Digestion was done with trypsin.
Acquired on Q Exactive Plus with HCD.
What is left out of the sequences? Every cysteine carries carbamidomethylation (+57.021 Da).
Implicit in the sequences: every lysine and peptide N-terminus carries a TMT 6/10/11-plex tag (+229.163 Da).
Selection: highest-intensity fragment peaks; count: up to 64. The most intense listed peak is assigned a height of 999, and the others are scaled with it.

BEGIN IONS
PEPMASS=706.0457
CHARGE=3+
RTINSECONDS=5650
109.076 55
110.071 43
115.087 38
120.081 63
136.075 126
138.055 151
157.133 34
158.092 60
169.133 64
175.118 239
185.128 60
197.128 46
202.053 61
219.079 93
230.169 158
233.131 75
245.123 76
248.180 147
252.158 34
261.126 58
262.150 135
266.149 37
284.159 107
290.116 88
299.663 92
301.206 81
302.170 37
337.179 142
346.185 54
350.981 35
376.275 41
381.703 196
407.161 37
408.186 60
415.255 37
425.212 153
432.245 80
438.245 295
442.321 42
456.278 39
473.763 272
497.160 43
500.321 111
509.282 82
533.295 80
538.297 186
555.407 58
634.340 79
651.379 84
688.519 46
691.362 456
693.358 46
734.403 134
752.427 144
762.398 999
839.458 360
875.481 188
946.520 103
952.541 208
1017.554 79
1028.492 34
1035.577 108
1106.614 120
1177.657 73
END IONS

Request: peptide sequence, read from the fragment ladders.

A precursor at m/z 706.0457 with charge 3+ means a neutral mass of 2115.115 Da.

The y series is read from the C-terminus and starts from water plus a proton (19.018):
y1 175.118: +156.100 = R
y2 262.150: +87.032 = S
y3 425.212: +163.062 = Y
y4 538.297: +113.085 = L/I
y5 651.379: +113.082 = L/I
y6 752.427: +101.048 = T
y7 839.458: +87.031 = S
y8 952.541: +113.083 = L/I
The gap from the last y ion to the whole peptide (MH+) is 1163.58, which corresponds to a stretch of undetermined residues

We read the b series from the N-terminus, starting from a proton (1.007):
b1 301.206: +300.199 = A with the terminal +229.16
b2 432.245: +131.039 = M
b3 533.295: +101.050 = T
b4 634.340: +101.045 = T
b5 691.362: +57.022 = G
b6 762.398: +71.036 = A
b7 875.481: +113.083 = L/I
b8 946.520: +71.039 = A
b9 1017.554: +71.034 = A

Joining the ladders at b 1017.554 and y 952.541: 147.03 = M(+15.99)

The matched sequence, AMTTGAIAAM(ox)LSTILYSR, has a theoretical mass of 2115.127 Da. These steps cannot tell L from I.

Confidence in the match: very high
Annotation: b6 = 762.40, b5 = 691.36, y7 = 839.46, y1 = 175.12, y8 = 952.54, b7 = 875.48, y4 = 538.30, cleaved tag = 230.17, y3 = 425.21, y6 = 752.43, y2 = 262.15, a6 = 734.40, imm. Y = 136.08, y10-CH4SO = 1106.61, y9-CH4SO = 1035.58, LST-H2O internal = 284.16, b8 = 946.52, AM(ox) internal = 219.08, AAM(ox) internal = 290.12, y5 = 651.38, b1 = 301.21, b2 = 432.25, b3 = 533.30, b9 = 1017.55, b4 = 634.34, y2-NH3 = 245.12, M(ox)L-CO internal = 233.13, y11-CH4SO = 1177.66, y1-NH3 = 158.09, AI internal = 185.13, y3-NH3 = 408.19, M(ox)L internal = 261.13, LSTI internal = 415.26, LST internal = 302.17, AI-CO internal = 157.13